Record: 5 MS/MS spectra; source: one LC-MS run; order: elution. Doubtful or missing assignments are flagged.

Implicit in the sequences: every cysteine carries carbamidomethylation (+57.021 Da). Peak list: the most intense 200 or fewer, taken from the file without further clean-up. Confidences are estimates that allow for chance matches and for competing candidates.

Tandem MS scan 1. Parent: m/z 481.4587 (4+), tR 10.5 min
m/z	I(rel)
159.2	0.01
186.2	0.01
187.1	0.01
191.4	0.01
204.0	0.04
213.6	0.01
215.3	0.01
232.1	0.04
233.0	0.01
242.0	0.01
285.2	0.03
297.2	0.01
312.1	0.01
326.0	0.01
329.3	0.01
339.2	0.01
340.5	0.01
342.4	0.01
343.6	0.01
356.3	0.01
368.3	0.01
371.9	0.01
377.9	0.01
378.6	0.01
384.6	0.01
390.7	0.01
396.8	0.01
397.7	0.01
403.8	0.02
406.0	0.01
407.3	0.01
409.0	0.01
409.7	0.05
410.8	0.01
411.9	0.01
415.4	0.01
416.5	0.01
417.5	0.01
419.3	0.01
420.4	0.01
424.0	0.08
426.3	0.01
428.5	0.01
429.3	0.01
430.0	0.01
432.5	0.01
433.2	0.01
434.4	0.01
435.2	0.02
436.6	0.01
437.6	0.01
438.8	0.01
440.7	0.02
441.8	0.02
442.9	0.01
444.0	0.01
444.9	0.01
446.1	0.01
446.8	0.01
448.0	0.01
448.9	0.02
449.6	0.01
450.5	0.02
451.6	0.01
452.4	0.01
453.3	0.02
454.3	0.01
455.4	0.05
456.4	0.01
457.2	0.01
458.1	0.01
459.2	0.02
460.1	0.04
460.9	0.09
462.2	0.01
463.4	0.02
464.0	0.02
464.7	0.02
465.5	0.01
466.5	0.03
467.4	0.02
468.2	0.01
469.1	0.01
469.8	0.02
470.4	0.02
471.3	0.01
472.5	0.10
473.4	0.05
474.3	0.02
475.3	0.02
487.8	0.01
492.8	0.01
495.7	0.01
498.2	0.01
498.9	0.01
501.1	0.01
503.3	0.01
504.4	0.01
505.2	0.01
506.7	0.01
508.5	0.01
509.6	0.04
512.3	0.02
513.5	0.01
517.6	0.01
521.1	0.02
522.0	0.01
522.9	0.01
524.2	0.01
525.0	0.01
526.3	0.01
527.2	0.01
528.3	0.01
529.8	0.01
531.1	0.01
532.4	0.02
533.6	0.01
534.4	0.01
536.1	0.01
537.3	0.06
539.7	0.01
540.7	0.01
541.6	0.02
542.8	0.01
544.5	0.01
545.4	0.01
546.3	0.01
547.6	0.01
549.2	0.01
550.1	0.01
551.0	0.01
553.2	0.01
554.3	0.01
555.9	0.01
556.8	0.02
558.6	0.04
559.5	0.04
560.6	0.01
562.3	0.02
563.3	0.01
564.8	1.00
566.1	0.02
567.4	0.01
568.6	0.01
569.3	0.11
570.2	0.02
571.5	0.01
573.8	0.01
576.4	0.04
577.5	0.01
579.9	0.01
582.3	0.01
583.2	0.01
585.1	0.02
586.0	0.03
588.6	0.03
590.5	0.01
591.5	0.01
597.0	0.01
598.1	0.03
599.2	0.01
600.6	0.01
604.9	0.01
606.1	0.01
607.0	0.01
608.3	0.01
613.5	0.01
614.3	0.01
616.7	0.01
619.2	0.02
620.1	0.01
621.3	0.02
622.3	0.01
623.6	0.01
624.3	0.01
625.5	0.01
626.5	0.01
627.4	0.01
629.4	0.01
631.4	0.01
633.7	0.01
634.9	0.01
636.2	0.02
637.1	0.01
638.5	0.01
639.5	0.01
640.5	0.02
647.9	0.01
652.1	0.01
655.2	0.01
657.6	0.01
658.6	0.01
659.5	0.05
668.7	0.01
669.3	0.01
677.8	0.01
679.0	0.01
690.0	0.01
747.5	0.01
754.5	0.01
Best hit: CAPGYHGNPSQGQPCHR - 0.98
Formula: C78H115N29O25S2; From protein: Heparan sulfate proteoglycan 2 (Hspg2, F1LTJ5); Taxon: Rattus norvegicus
Interpreted peaks: 204.0 is a2, 232.1 is b2, 472.5 is y3, 564.8 is y15(3+), 569.3 is y4, 570.2 is y4+i

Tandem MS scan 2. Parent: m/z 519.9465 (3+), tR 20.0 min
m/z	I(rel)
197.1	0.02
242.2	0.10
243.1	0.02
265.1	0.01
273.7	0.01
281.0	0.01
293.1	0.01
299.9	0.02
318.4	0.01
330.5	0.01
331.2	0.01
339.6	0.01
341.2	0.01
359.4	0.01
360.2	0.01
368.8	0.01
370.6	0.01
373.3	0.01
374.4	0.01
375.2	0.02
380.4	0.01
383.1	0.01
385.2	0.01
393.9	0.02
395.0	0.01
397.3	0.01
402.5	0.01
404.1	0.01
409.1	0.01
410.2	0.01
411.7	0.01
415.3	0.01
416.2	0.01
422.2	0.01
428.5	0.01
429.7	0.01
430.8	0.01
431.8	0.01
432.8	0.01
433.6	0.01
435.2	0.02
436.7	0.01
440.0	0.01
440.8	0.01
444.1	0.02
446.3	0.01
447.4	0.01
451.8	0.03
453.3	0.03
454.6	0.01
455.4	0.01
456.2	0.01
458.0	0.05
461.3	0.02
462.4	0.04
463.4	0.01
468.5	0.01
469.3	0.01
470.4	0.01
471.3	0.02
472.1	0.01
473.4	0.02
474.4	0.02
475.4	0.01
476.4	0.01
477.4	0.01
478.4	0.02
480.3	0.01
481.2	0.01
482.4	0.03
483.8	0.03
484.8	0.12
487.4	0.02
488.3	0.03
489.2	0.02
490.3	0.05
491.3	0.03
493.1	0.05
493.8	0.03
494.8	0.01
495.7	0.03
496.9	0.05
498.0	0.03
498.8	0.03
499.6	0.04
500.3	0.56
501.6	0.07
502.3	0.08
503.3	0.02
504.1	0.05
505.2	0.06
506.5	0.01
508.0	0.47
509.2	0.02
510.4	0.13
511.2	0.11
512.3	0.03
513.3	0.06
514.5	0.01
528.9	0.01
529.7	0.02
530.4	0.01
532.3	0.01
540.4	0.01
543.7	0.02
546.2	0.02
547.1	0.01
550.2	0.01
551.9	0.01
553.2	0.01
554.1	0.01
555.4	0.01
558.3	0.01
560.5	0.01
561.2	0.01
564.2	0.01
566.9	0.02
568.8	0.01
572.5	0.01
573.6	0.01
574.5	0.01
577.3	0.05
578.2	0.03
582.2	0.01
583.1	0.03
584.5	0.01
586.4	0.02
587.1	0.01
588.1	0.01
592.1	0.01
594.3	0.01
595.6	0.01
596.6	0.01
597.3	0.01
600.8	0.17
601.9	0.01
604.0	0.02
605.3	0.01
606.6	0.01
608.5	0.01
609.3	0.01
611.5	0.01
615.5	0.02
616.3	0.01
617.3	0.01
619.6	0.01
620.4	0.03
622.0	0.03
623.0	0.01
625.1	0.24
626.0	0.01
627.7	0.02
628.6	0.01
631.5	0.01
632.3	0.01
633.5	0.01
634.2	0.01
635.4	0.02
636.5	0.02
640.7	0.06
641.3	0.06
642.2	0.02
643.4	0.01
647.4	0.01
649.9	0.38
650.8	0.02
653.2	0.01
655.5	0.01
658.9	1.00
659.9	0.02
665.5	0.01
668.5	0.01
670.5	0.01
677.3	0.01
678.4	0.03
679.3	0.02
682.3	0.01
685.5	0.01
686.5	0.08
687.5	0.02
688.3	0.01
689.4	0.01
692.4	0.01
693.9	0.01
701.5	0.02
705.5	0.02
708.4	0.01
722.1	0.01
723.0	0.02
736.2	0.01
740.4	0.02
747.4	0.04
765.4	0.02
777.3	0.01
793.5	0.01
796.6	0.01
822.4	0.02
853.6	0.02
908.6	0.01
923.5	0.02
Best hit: LKPPAQTGSTSDSLR - 0.99
Formula: C65H112N20O24; From protein: Ashwin (Q5RJT0); Taxon: Rattus norvegicus
Interpreted peaks: 242.2 is b2, 462.4 is y9(2+), 577.3 is y5, 635.4 is b6, 649.9 is y13-H2O(2+), 658.9 is y13(2+), 678.4 is y6, 723.0 is y14(2+), 765.4 is y7

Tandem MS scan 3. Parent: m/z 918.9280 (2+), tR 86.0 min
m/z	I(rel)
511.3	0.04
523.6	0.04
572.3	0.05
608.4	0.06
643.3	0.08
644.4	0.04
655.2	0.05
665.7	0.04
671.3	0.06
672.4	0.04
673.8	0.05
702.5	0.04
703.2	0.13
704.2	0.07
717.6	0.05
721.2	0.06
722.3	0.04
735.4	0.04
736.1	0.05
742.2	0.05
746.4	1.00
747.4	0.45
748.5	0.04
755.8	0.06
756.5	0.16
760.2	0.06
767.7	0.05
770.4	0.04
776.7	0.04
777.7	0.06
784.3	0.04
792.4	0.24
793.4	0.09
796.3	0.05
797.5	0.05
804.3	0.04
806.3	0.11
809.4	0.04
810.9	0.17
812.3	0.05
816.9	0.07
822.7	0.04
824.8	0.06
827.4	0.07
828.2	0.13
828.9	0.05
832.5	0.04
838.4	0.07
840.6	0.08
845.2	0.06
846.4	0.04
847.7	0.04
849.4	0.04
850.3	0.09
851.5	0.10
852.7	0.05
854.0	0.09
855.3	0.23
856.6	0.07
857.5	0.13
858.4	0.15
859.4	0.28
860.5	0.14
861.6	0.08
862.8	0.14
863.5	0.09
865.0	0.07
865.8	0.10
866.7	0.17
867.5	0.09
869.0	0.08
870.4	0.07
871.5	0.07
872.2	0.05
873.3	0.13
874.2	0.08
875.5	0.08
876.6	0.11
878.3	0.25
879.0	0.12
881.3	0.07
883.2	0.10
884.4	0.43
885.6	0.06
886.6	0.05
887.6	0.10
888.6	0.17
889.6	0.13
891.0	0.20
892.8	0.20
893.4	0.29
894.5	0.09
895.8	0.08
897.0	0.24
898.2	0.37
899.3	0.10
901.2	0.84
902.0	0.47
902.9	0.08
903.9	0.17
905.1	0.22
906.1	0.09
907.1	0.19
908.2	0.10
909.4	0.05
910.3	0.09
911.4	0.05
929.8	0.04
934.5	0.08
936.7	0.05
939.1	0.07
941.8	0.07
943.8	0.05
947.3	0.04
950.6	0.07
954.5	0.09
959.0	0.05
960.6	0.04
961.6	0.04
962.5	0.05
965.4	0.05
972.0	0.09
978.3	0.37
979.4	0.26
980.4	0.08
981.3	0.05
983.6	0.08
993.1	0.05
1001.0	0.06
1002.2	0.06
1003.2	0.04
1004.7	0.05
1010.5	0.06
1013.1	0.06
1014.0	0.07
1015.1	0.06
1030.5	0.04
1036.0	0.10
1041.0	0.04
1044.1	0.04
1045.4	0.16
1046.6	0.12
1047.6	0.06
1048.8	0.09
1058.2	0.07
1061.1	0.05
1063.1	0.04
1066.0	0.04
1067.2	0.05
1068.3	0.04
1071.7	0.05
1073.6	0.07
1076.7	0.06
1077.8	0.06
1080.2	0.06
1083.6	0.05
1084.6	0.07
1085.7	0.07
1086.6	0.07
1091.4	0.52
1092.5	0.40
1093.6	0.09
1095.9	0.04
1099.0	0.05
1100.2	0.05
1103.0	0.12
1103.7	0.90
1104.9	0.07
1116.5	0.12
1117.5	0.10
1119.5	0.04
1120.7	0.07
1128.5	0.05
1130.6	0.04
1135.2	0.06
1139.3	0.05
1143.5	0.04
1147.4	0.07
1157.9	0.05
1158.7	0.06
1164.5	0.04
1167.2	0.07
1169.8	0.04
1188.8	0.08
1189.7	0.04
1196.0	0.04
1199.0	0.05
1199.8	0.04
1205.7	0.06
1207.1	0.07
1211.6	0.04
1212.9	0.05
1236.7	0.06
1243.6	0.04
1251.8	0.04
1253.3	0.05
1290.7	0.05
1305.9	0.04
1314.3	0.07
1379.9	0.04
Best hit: [+42.0106]-SDEFSLADALPEQSSAK - 0.90
Formula: C78H121N19O32; From protein: MAPK-interacting and spindle-stabilizing protein-like (Mapk1ip1l, A6KE44); Taxon: Rattus norvegicus
Interpreted peaks: 703.2 is b6-H2O, 704.2 is b6-H2O+i, 721.2 is b6, 746.4 is y7, 747.4 is y7+i, 792.4 is b7, 793.4 is b7+i, 859.4 is y8, 860.5 is y8+i, 978.3 is b9, 979.4 is b9+i, 1045.4 is y10, 1046.6 is y10+i, 1091.4 is b10, 1092.5 is b10+i, 1116.5 is y11, 1117.5 is y11+i

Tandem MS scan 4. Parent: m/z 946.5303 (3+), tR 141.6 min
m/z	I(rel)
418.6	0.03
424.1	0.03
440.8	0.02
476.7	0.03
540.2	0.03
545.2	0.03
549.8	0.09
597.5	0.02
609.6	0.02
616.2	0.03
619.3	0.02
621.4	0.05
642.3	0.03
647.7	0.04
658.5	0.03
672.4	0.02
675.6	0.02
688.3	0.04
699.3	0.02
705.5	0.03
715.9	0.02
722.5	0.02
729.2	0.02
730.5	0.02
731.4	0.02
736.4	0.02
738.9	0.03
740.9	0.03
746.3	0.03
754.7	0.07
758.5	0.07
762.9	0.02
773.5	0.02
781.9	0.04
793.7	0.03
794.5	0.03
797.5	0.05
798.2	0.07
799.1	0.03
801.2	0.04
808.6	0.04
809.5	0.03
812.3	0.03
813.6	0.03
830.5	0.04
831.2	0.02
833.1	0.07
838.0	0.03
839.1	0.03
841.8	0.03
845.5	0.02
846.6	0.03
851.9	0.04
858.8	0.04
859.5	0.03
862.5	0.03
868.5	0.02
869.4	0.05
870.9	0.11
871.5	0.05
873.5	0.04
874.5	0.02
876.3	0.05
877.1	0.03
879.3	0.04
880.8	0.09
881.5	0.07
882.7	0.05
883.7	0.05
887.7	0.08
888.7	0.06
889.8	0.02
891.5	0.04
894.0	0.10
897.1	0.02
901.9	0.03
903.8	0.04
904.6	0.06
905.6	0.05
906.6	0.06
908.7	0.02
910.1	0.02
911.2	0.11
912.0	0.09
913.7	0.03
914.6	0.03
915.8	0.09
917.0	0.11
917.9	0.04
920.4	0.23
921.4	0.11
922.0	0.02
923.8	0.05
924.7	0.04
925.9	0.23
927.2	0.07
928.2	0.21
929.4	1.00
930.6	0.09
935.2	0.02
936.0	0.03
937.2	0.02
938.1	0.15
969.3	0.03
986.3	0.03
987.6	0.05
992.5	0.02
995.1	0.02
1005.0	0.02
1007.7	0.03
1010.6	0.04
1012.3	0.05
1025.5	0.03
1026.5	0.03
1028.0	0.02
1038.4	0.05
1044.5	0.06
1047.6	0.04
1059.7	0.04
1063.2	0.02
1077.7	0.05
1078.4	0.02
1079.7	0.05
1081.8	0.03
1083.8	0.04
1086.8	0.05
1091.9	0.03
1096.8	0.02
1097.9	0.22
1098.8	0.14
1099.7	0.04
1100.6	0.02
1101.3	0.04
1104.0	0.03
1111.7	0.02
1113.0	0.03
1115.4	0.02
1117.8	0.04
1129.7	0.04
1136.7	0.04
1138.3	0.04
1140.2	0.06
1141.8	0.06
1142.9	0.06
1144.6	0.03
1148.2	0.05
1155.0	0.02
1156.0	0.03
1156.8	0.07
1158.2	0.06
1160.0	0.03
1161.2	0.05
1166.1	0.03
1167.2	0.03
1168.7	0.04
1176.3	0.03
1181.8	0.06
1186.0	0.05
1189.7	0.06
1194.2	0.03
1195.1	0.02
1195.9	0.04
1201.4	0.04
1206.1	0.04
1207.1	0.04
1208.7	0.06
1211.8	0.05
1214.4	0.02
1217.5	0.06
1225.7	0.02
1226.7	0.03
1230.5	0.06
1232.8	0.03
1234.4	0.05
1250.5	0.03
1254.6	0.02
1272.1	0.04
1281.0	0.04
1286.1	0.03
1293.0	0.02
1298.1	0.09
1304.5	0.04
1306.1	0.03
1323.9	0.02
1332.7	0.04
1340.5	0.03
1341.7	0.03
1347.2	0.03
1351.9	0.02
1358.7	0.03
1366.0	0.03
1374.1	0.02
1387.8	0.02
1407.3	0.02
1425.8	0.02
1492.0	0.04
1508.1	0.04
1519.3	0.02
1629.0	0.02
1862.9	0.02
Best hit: QEAVFQLLGGISSPAEIPAGTILGLTVR - 0.60
Interpreted peaks: 549.8 is y11(2+), 658.5 is y6, 870.9 is b17(2+), 929.4 is y9 or b8, 1097.9 is y11, 1098.8 is y11+i

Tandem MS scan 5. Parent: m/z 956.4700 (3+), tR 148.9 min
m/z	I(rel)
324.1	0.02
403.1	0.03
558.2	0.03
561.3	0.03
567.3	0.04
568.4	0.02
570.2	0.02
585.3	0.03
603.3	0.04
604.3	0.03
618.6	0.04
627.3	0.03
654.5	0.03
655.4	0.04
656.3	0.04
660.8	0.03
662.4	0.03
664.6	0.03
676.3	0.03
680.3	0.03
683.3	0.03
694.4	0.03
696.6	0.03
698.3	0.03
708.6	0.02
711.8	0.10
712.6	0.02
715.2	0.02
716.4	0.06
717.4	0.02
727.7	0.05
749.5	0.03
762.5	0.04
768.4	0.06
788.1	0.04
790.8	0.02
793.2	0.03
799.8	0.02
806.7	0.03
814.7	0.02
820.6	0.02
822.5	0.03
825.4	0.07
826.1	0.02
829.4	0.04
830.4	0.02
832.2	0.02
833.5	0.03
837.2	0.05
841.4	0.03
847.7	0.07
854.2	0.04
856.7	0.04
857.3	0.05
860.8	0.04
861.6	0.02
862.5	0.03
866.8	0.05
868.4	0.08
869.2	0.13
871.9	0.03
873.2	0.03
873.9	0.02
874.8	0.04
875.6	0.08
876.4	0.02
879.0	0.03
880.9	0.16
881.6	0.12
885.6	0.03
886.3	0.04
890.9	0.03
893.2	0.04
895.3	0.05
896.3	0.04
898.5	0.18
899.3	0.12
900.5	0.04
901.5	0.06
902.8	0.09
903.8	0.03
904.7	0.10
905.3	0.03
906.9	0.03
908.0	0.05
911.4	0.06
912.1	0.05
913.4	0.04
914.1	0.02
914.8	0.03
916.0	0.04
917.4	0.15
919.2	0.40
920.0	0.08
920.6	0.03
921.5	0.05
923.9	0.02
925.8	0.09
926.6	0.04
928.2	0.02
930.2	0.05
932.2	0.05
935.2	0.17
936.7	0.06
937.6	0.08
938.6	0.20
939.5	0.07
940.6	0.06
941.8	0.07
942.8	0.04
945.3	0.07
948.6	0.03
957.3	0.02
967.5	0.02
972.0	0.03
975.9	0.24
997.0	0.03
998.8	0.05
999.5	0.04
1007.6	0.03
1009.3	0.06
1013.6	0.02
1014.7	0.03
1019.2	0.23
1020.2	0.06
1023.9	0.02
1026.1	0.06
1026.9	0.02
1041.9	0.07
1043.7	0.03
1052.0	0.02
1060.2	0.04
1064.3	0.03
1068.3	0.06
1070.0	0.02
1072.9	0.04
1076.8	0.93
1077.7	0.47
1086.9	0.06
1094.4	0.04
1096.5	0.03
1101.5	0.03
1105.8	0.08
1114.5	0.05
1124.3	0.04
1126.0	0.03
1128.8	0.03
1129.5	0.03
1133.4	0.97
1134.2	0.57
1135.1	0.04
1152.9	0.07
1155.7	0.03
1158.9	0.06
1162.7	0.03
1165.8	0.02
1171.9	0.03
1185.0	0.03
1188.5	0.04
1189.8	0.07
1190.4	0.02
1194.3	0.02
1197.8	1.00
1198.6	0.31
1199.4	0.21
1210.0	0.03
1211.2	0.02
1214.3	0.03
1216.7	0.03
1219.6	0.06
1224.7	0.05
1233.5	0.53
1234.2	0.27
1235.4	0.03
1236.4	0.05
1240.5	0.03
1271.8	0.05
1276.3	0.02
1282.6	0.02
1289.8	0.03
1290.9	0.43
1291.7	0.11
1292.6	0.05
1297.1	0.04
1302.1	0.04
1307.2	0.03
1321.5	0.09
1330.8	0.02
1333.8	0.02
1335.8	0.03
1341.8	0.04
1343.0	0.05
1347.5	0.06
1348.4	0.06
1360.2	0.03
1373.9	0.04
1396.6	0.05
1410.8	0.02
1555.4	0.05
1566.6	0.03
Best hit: SSLDAEIDSLTSILADLECSSPYKPR - 0.99
Formula: C122H199N31O46S; From protein: Lipoma-preferred partner homolog (Lpp, Q5XI07); Taxon: Rattus norvegicus
Interpreted peaks: 403.1 is b4, 603.3 is b6, 711.8 is y12(2+), 716.4 is b7, 717.4 is b7+i, 898.5 is y24(3+), 919.2 is y16(2+), 975.9 is y17(2+), 1019.2 is y18(2+), 1076.8 is y19(2+), 1133.4 is y20(2+), 1197.8 is y21(2+), 1233.5 is y22(2+), 1290.9 is y23(2+)

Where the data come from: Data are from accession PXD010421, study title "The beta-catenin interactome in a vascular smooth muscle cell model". Organism(s): Rattus norvegicus. Sample conditions: strain: A10 (ATCC CRL-1476); material: aortic vascular smooth muscle cells; medium: high glucose DMEM with 10% fetal bovine serum; treatment: rabbit serum control pull-down; extract: immunoprecipitate eluate. enzyme=trypsin. Mass spectrometer LTQ Orbitrap Elite, fragmentation CID. Low-resolution MS/MS; allow 0.5 m/z on fragment masses.